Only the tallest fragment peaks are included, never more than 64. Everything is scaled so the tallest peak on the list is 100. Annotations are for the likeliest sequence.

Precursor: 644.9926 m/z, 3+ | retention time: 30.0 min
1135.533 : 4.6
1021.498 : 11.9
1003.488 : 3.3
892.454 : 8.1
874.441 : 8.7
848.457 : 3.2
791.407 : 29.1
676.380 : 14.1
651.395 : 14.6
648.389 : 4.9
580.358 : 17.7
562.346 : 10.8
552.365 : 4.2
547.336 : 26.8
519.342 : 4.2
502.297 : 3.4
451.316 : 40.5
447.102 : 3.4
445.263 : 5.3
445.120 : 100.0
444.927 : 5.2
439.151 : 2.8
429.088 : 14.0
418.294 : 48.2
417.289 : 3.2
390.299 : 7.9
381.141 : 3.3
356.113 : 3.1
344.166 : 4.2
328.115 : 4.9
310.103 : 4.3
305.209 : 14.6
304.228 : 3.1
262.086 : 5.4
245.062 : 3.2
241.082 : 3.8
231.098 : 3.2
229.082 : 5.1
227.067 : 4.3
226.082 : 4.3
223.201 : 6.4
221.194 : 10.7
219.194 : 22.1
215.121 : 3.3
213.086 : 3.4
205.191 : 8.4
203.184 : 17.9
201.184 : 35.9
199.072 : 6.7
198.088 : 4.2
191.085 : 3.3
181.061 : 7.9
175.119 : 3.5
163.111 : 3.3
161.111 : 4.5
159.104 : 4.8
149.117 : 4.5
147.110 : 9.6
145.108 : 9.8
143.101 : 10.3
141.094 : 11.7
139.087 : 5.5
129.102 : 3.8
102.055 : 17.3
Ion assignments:
| m/z | ion |
|---|---|
| 451.32 | y1 +K[iTRAQ8plex] |
| 580.36 | y2 +E |
| 651.40 | y3 +A |
| 418.29 | b1 +[iTRAQ8plex]-I |
| 547.34 | b2 +E |
| 676.38 | b3 +E |
| 791.41 | b4 +D |
| 892.45 | b5 +T |
| 1021.50 | b6 +E |
| 1135.53 | b7 +N |
| 562.35 | y2-H2O |
| 874.44 | b5-H2O |
| 1003.49 | b6-H2O |
| 390.30 | a1 |
| 519.34 | a2 |
| 648.39 | a3 |
| 102.06 | E immonium |
| 305.21 | tag ion |
Ranking:
#1 [iTRAQ8plex]-IEEDTENM[Oxidation]AEK[iTRAQ8plex]: 99%
Chemical formula: C66[13C]14H133N19[15N]2O31S | Theoretical neutral mass: 1931.9607 Da | Precursor error: -2.5 ppm | Backbone bonds with an ion: 10 of 10 | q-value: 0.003 | Measured neutral mass: 1931.956 Da

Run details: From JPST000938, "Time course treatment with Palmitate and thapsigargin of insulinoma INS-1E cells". The biological material was derived from Rattus rattus. Sample details: material: INS-1E insulinoma cells; strain: INS-1E. The proteins underwent trypsin digestion. The spectra come from LTQ Orbitrap Velos, and fragmentation was by HCD.